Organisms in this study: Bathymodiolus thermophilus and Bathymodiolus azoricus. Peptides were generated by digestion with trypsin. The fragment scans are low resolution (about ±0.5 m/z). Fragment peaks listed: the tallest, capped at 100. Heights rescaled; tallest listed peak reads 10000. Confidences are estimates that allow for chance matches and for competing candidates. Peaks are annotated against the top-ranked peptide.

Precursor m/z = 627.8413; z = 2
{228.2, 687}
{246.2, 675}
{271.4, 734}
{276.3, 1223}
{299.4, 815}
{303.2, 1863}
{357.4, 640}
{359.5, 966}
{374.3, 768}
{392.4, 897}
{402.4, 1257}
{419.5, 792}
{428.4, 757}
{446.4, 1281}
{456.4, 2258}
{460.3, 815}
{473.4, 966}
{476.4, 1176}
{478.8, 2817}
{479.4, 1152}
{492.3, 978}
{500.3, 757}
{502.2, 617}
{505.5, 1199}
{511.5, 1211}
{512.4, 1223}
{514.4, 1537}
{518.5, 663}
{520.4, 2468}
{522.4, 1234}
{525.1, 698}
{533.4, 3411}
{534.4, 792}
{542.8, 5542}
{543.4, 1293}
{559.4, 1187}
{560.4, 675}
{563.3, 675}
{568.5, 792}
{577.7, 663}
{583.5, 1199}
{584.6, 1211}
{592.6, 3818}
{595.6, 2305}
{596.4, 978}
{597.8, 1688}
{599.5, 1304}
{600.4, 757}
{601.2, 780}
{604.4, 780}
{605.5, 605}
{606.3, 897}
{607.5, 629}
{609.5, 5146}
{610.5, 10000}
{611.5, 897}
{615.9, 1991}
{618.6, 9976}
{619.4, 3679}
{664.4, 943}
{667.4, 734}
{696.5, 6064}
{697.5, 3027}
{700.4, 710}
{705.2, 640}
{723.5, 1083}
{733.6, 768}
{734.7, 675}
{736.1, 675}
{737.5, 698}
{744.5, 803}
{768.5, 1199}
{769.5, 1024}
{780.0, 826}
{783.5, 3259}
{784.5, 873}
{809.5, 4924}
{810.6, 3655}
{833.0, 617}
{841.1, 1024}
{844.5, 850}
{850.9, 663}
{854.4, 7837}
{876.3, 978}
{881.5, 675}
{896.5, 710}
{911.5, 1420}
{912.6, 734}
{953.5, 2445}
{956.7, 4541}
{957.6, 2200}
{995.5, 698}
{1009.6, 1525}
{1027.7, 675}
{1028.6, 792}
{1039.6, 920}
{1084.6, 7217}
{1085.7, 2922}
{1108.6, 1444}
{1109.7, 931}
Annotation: y2 246.2; y3 359.5; y4 522.4; y5 609.5; y6 696.5; y7 809.5; y8 956.7; y9 1027.7; y9 2+ 514.4; y10 1084.6; y10 2+ 542.8; y11 2+ 592.6; b4 299.4; b5 446.4; b6 559.4; b8 733.6; b9 896.5; b10 1009.6; b11 1108.6; b5-H2O 428.4; a4 271.4; parent-H2O 2+ 618.6; y6 13C 697.5; y8 13C 957.6; y10 13C 1085.7; b11 13C 1109.7
Sequence: AVGAM(+15.99)LSSYIVK
Reliability: 99%
Theoretical neutral mass: 1253.6690 Da
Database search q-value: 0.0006